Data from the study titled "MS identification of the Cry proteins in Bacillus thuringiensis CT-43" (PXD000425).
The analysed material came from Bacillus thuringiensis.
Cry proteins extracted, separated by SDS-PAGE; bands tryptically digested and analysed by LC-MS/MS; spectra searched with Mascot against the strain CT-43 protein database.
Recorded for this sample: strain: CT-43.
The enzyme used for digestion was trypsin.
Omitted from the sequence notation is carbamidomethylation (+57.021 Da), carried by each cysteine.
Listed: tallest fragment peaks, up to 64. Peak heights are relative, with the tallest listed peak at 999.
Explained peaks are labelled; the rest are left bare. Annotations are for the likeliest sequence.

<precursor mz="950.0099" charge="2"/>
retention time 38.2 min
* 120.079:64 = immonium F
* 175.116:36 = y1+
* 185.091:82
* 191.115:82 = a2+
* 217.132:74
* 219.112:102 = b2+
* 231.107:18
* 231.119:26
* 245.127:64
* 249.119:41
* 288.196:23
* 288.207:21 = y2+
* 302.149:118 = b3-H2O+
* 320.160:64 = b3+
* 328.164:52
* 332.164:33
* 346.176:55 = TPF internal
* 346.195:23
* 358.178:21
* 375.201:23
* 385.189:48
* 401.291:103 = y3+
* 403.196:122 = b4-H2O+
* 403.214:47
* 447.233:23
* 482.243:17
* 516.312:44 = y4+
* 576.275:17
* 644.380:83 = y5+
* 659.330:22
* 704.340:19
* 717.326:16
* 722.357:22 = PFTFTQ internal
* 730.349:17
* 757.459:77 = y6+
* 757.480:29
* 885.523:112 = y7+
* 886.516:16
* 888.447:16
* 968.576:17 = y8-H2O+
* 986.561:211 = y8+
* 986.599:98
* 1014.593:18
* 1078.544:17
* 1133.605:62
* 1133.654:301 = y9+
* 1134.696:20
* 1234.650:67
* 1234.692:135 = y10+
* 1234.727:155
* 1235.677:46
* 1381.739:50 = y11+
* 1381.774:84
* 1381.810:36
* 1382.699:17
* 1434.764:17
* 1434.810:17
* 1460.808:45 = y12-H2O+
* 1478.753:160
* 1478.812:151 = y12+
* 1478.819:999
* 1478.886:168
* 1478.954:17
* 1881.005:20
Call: AFTTPFTFTQIQDIIR
How sure: 99%
PTMs: none
Elemental formula: C89H135N21O25
Share of listed intensity explained: 42%